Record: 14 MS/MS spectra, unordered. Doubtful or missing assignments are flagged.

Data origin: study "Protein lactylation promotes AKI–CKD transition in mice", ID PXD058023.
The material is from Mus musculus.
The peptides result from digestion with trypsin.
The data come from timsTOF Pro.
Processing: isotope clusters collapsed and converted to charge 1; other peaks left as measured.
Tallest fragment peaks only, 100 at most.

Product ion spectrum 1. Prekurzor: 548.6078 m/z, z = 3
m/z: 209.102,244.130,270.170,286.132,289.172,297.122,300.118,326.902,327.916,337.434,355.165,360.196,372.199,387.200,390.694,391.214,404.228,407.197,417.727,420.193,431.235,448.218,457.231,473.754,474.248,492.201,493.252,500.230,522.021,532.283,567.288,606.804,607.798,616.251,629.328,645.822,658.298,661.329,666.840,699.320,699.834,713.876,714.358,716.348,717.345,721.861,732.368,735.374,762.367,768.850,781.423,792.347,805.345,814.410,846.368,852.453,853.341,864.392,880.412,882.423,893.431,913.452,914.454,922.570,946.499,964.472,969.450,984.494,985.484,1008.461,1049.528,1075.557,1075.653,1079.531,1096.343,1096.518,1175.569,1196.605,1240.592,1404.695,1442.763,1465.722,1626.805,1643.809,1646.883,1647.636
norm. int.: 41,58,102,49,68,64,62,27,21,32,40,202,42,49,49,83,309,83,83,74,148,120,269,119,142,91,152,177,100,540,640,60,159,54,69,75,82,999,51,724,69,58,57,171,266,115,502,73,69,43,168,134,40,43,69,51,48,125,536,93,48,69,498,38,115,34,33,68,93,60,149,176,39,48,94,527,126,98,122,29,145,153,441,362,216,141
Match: SNDKPYSAK(hib)YSAAR
ID confidence: tentative, 40%
Other candidates: n/a
Explained peaks:
387.200 → y4-17
391.214 → y6(2+)
404.228 → y4
417.727 → y7-18(2+)
567.288 → y5
699.834 → b12(2+)
721.861 → y12(2+)
781.423 → y6
792.347 → b7
846.368 → b8-17
852.453 → y7
1240.592 → b10
1643.809 → precursor

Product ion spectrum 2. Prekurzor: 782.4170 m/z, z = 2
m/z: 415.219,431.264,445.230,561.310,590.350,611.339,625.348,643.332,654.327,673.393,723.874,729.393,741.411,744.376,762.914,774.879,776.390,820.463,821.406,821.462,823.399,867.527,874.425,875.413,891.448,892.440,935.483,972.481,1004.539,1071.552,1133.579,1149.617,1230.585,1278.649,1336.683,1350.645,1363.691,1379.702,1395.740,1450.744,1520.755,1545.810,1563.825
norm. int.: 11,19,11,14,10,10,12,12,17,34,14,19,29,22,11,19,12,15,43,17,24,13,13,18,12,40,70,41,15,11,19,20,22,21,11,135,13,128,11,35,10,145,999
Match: IATEK(hib)DFLEAVNK
ID confidence: fairly confident, 90%
Other candidates: n/a
Explained peaks:
415.219 → b4
431.264 → y4
445.230 → internal TEK(hib)
611.339 → b5-18
643.332 → b11-18(2+)
673.393 → y6
744.376 → b6
820.463 → y7
874.425 → b7-17
891.448 → b7
935.483 → y8
1004.539 → b8
1133.579 → b9
1149.617 → y9
1278.649 → y10
1379.702 → y11
1450.744 → y12
1563.825 → precursor

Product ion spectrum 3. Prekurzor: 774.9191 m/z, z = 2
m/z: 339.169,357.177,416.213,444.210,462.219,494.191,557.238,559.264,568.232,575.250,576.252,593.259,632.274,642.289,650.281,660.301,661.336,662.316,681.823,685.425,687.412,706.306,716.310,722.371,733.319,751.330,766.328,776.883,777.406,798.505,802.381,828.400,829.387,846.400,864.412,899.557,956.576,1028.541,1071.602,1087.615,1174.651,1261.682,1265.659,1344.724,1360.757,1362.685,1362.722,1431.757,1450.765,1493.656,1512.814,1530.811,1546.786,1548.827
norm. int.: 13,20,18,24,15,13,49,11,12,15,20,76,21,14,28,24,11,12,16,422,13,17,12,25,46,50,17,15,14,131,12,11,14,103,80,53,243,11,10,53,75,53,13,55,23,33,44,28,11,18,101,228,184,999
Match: VSTSSMGTLPK(hib)QVK
ID confidence: fairly confident, 90%
Other candidates: n/a
Explained peaks:
357.177 → b4-18
444.210 → b5-18
462.219 → b5
575.250 → b6-18
593.259 → b6
632.274 → b7-18
650.281 → b7
685.425 → y5
733.319 → b8-18
751.330 → b8
798.505 → y6
846.400 → b9-18
864.412 → b9
899.557 → y7
956.576 → y8
1087.615 → y9
1174.651 → y10
1261.682 → y11
1344.724 → y12-18
1362.722 → y12
1431.757 → y13-18
1548.827 → precursor

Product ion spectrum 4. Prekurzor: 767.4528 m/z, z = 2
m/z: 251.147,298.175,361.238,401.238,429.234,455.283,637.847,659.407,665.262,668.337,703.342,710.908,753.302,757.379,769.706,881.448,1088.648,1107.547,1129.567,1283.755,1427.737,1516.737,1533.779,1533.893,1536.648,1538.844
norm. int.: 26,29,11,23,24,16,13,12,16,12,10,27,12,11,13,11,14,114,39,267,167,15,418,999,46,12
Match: IHPVDK(lac)LTIQGLK
ID confidence: doubtful, 20%
Other candidates: IHPVDKLTIQGLK(lac), doubtful, 20%
These differ only in where the modification sits.
Explained peaks, assuming the first:
251.147 → b2
637.847 → b11(2+)
659.407 → y6
710.908 → y12(2+)
1283.755 → y11
1533.893 → precursor

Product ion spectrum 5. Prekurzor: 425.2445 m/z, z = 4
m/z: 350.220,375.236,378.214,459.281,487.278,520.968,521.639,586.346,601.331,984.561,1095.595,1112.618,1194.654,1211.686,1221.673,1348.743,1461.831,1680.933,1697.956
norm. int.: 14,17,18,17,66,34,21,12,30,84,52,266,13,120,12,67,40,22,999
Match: HVLHVQLNRPEK(lac)R
ID confidence: leaning, 70%
Other candidates: n/a
Explained peaks:
350.220 → b3
375.236 → y2
459.281 → a4
487.278 → b4
520.968 → y12(3+)
586.346 → b5
601.331 → y4
984.561 → y7
1095.595 → y8-17
1112.618 → y8
1194.654 → y9-17
1211.686 → y9
1348.743 → y10
1461.831 → y11
1697.956 → precursor

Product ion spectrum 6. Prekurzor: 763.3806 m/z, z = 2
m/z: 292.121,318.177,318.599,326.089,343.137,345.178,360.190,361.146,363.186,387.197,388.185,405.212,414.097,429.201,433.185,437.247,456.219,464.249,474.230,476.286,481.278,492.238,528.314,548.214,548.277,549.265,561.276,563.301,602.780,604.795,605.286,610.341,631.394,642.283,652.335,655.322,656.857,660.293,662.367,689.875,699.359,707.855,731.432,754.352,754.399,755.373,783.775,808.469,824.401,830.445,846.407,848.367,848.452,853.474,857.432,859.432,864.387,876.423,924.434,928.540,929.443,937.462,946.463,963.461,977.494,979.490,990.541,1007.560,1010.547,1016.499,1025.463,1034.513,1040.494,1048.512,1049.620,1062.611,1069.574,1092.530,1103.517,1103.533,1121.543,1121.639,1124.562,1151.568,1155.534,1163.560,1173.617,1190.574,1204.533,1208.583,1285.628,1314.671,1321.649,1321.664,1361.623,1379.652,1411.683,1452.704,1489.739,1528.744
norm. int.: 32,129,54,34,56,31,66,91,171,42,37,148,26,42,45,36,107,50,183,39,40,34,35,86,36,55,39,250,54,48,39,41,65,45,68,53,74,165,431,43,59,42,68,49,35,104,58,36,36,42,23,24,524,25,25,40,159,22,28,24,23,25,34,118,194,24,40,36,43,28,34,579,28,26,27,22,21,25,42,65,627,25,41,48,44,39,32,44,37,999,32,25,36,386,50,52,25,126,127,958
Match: GFLSSGEWVK(lac)SEK
ID confidence: fairly confident, 90%
Other candidates: n/a
Explained peaks:
318.177 → b3
345.178 → y3-18
363.186 → y3
387.197 → b4-18
405.212 → b4
464.249 → a5
474.230 → b5-18
492.238 → b5
549.265 → b6
561.276 → y9(2+)
563.301 → y4
604.795 → y10(2+)
652.335 → y11-18(2+)
660.293 → b7-18
662.367 → y5
830.445 → y6-18
848.452 → y6
864.387 → b8
963.461 → b9
977.494 → y7
1016.499 → y8-18
1034.513 → y8
1103.533 → y9-18
1121.543 → y9
1163.560 → b10
1190.574 → y10-18
1208.583 → y10
1321.664 → y11
1361.623 → b12-18
1379.652 → b12

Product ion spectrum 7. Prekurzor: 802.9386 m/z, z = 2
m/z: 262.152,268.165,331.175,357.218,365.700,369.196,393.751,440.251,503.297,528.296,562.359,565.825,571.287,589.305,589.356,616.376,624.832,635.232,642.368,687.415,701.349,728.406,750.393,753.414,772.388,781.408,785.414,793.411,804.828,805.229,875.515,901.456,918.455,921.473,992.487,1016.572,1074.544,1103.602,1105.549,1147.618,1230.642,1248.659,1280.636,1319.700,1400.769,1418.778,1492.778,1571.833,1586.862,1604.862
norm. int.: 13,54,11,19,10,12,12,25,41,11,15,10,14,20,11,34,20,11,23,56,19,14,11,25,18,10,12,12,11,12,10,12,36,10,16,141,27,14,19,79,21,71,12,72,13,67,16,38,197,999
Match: VSVATMK(hib)DALQISR
ID confidence: fairly confident, 90%
Other candidates: n/a
Explained peaks:
262.152 → y2
268.165 → b3-18
357.218 → b4
440.251 → b5-18
503.297 → y4
571.287 → b6-18
589.305 → b6
616.376 → y5
624.832 → y10(2+)
687.415 → y6
753.414 → y13(2+)
785.414 → b7-18
918.455 → b8
1016.572 → y8
1147.618 → y9
1230.642 → b11
1248.659 → y10
1319.700 → y11
1400.769 → y12-18
1418.778 → y12
1604.862 → precursor

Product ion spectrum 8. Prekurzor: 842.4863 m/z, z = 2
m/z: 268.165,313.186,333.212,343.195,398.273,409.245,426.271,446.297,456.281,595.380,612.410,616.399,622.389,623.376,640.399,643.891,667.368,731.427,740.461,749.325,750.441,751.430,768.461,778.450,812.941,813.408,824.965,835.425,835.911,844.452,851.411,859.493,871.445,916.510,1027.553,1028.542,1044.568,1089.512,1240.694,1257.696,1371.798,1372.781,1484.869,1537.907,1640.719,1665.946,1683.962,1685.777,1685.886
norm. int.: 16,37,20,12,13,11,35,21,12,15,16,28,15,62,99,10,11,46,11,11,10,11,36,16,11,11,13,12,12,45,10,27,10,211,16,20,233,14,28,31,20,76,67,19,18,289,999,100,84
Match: QAILK(hib)QGQDGLLSVK
ID confidence: fairly confident, 90%
Other candidates: n/a
Explained peaks:
313.186 → b3
333.212 → y3
398.273 → a4
409.245 → b4-17
426.271 → b4
446.297 → y4
456.281 → internal LK(hib)Q
612.410 → a5
616.399 → y6
622.389 → b5-18
623.376 → b5-17
640.399 → b5
667.368 → b12-18(2+)
731.427 → y7
750.441 → b6-18
751.430 → b6-17
768.461 → b6
778.450 → y14(2+)
859.493 → y8
916.510 → y9
1027.553 → y10-17
1044.568 → y10
1240.694 → y11-18
1371.798 → y12
1484.869 → y13
1537.907 → y14-18
1683.962 → precursor

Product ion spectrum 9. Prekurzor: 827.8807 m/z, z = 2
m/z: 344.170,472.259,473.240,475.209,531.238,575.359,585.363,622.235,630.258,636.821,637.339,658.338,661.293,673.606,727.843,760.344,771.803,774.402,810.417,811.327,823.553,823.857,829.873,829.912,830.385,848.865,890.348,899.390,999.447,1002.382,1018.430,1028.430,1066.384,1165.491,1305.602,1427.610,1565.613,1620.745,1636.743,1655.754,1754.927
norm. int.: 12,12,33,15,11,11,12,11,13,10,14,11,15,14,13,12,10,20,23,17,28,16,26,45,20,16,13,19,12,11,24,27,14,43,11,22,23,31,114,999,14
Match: QFK(hib)FQDNNAEGDR
ID confidence: tentative, 40%
Other candidates: n/a
Explained peaks:
472.259 → b3-18
473.240 → b3-17
637.339 → b4
661.293 → y6
1018.430 → y9
1165.491 → y10

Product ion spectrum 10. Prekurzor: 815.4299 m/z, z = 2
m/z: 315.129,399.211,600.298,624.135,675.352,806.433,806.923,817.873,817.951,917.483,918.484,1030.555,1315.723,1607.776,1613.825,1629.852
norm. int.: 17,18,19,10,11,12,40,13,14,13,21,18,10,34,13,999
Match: NAEAK(hib)ILEYISHR
ID confidence: tentative, 40%
Other candidates: n/a
Explained peaks:
315.129 → b3
399.211 → y3
600.298 → b5
675.352 → y5
806.433 → precursor-18(2+)
806.923 → precursor-17(2+)
917.483 → y7
1030.555 → y8
1315.723 → y10
1629.852 → precursor

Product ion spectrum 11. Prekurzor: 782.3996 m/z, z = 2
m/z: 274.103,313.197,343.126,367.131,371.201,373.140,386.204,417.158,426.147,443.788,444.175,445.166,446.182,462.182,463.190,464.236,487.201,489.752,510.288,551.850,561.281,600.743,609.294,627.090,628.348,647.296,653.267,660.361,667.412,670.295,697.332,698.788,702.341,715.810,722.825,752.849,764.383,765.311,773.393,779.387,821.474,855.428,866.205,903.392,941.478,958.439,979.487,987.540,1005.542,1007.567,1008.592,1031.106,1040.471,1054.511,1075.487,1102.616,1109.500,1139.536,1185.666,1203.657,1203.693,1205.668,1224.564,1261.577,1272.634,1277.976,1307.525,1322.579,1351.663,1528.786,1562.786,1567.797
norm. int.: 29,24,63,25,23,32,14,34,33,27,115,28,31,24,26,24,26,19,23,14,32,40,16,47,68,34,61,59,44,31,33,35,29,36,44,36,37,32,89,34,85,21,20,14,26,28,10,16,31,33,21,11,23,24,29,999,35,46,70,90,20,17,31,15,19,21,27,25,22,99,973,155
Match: SDASTPPSPK(hib)VTYK
ID confidence: tentative, 40%
Other candidates: n/a
Explained peaks:
274.103 → b3
343.126 → b4-18
444.175 → b5-18
462.182 → b5
510.288 → y4
773.393 → precursor-18(2+)
821.474 → y6
987.540 → y8-18
1005.542 → y8
1054.511 → b10
1102.616 → y9
1185.666 → y10-18
1203.657 → y10

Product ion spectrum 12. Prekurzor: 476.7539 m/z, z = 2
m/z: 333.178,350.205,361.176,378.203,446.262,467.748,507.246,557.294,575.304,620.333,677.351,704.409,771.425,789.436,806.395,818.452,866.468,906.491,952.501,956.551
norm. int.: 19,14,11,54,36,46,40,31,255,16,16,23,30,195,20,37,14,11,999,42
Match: YK(hib)ELGEK
ID confidence: fairly confident, 90%
Other candidates: n/a
Explained peaks:
333.178 → y3
350.205 → a2
361.176 → b2-17
378.203 → b2
446.262 → y4
467.748 → precursor-18(2+)
507.246 → b3
557.294 → y5-18
575.304 → y5
620.333 → b4
677.351 → b5
771.425 → y6-18
789.436 → y6
806.395 → b6
952.501 → precursor

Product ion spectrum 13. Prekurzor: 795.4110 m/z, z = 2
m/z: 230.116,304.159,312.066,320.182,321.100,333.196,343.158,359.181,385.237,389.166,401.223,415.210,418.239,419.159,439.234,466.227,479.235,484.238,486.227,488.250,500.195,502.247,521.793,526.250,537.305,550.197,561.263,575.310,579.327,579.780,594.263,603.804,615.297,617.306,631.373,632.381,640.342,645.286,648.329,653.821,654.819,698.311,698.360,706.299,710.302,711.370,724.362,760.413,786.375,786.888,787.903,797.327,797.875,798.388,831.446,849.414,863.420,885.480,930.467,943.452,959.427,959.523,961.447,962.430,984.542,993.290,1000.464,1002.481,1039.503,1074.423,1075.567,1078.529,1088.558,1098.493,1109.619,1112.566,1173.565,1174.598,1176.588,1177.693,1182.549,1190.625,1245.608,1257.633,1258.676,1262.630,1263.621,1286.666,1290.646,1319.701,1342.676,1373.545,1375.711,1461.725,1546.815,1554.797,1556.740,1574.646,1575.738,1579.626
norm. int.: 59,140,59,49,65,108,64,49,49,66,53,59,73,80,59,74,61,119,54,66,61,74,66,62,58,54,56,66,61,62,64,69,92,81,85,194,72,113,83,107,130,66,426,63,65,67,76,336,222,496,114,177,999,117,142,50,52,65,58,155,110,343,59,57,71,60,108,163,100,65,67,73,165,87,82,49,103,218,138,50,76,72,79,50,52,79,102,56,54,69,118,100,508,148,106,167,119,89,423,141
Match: VDLSSEQAEK(hib)LER
ID confidence: fairly confident, 90%
Other candidates: n/a
Explained peaks:
304.159 → y2
484.238 → b5-18
502.247 → b5
579.780 → y9-17(2+)
631.373 → y4
760.413 → y5
786.888 → precursor-17(2+)
831.446 → y6
959.427 → b9
959.523 → y7
1088.558 → y8
1173.565 → b10
1245.608 → y10-17
1262.630 → y10
1286.666 → b11
1375.711 → y11

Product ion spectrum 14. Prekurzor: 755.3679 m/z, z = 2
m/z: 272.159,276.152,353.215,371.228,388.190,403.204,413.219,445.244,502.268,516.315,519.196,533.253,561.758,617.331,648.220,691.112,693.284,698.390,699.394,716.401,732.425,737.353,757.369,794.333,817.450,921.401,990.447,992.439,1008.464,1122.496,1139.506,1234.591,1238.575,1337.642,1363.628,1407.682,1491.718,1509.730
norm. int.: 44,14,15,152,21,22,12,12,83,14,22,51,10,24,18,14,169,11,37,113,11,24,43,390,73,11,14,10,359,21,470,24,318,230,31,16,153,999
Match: TAVVMK(hib)TC(cam)QEEK
ID confidence: fairly confident, 90%
Other candidates: n/a
Explained peaks:
272.159 → b3
276.152 → y2
353.215 → b4-18
371.228 → b4
445.244 → internal VMK(hib)
502.268 → b5
533.253 → y4
693.284 → y5
698.390 → b6-18
716.401 → b6
794.333 → y6
817.450 → b7
990.447 → y7-18
1008.464 → y7
1139.506 → y8
1234.591 → b10
1238.575 → y9
1337.642 → y10
1363.628 → b11
1509.730 → precursor